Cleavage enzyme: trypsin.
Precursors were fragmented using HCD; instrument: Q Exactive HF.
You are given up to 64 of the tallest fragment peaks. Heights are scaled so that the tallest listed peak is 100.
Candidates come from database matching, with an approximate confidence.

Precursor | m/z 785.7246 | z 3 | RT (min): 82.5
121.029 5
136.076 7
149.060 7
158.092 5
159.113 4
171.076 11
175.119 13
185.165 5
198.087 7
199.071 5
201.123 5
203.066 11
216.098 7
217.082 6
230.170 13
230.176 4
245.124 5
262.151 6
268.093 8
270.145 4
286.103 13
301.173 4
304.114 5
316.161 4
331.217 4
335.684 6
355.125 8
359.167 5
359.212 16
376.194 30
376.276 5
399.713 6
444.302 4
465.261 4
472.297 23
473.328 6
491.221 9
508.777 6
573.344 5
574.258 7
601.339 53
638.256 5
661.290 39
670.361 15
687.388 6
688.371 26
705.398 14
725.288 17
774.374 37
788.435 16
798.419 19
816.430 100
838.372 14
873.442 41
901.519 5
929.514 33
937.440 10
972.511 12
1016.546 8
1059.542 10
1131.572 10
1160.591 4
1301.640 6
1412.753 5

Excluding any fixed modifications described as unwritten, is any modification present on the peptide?
Yes, it carries a TMT 6/10/11-plex tag on the N-terminus, deamidation on Q3 and oxidation on M15.

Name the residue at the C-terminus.
Arginine (R)

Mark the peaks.
158.092 [y(1)-NH3], 175.119 [y(1)], 198.087 [int(SQ-H2O)], 199.071 [int(Q[+0.9840]S-H2O)], 201.123 [int(IS)], 203.066 [int(SD)], 216.098 [int(SQ)], 217.082 [int(Q[+0.9840]S)], 230.170 [cleaved tag], 245.124 [y(2)-NH3], 262.151 [y(2)], 286.103 [int(SDT-H2O)], 304.114 [int(SDT)], 331.217 [a(1)], 359.167 [y(3)-NH3], 359.212 [b(1)], 376.194 [y(3)], 444.302 [a(2)], 472.297 [b(2)], 491.221 [y(4)], 573.344 [a(3)], 574.258 [y(5)-CH4SO], 601.339 [b(3)], 638.256 [y(5)], 661.290 [y(6)-CH4SO], 670.361 [b(4)-H2O], 688.371 [b(4)], 725.288 [y(6)], 774.374 [y(7)-CH4SO], 788.435 [a(5)], 798.419 [b(5)-H2O], 816.430 [b(5)], 838.372 [y(7)], 873.442 [y(8)-CH4SO], 901.519 [a(6)], 929.514 [b(6)], 937.440 [y(8)], 972.511 [y(9)-CH4SO], 1016.546 [b(7)], 1059.542 [y(10)-CH4SO], 1131.572 [b(8)], 1160.591 [y(11)-CH4SO], 1301.640 [b(10)-H2O]

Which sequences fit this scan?
[+229.1629]-ELQ[+0.9840]SQISDTSVVLSM[+15.9949]DNSR [almost certain]

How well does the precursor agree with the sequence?
+1.9 ppm, based on a calculated m/z of 785.7231.

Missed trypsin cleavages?
The peptide contains none.

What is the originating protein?
Keratin, type II cytoskeletal 7 (KRT7, P08729), residues 235 to 253; the same sequence is also encoded elsewhere (other genes: 1).

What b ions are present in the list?
b1, b2, b3, b4, b5, b6, b7 and b8.